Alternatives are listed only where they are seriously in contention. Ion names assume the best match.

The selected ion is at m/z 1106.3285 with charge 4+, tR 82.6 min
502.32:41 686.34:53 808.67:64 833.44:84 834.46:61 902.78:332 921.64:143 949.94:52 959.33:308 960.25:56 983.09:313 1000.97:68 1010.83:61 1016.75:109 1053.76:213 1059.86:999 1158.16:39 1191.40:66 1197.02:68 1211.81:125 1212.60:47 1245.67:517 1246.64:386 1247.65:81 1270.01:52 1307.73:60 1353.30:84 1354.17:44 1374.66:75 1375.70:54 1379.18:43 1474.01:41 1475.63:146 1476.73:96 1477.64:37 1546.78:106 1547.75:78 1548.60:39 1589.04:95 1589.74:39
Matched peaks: 502.32 is y4+ | 686.34 is y6+ | 833.44 is y7+ | 1245.67 is y11+ | 1374.66 is y12+ | 1475.63 is y13+ | 1546.78 is y14+ | 1000.97 is y19++ | 1211.81 is b18++ | 1353.30 is b21++ | 902.78 is b21+++ | 921.64 is b22+++ | 959.33 is b23+++ | 1474.01 is b24++ | 983.09 is b24+++ | 1016.75 is b25+++ | 1589.04 is b26++ | 1059.86 is b26+++ | 1246.64 is y11+ iso1 | 1375.70 is y12+ iso1 | 1476.73 is y13+ iso1 | 1547.75 is y14+ iso1
Assignment: [TMTpro]-RPEAAK[TMTpro]EEAAWASSSAGNPADGLATEPESVFALDVLR picked at isotope +1, strong, 90%
Modifications: a TMTpro tag on the N-terminus and a TMTpro tag on K6 | Monoisotopic mass: 4420.2796 Da | Protein match: Surfeit locus protein 6 (SURF6, O75683) | Organism: Homo sapiens | Neutral mass: 4421.285 Da (M+1 peak) | Stretches of unproven order: R1-N18, P19-D21, P27-V30, A32-L33, D34-R37

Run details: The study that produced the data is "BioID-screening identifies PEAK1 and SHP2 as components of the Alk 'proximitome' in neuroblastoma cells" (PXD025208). Sample origin: Homo sapiens. Sample details: strain: neuroblastoma cell line expressing inducible ALK-BirA*; material: cells; extract: streptavidin pull-down of biotinylated proteins. Digestion was done with trypsin. Acquired on Orbitrap Fusion Lumos with CID. MS2 resolution: low (0.5 m/z tolerance).